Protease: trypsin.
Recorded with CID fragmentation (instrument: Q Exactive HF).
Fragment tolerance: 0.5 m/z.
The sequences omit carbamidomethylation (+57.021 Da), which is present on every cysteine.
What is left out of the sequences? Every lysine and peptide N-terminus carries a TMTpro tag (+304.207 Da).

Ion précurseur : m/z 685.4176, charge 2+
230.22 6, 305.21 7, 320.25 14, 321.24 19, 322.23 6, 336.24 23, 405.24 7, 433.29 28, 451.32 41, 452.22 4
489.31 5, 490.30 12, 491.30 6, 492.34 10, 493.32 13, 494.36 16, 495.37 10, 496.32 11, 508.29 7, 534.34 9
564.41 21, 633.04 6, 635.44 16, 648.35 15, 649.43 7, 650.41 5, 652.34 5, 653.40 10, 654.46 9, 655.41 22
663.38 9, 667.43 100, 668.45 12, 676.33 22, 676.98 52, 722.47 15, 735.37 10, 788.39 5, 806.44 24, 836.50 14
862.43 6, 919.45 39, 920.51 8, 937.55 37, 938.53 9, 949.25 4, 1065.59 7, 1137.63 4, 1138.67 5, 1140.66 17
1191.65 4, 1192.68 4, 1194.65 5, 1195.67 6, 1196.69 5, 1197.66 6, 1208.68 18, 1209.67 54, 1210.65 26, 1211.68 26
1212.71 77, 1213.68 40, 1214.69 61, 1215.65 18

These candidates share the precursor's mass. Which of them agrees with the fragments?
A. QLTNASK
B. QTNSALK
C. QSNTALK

The peptide is QTNSALK (B). The b and y ion matches total 4 for A, 12 for B and 8 for C.

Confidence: 99%
Interpreted peaks: y(1) 451.32; b(6) 919.45; y(6) 937.55; b(1) 433.29; b(5) 806.44; prec-H2O²⁺ 676.33; y(2) 564.41; y(3) 635.44; y(4) 722.47; b(3) 648.35; y(5) 836.50; b(4) 735.37; b(2) 534.34; y(6) isotope 938.53; b(3) isotope 649.43; a(1) 405.24; b(5)-H2O 788.39; y(1) isotope 452.22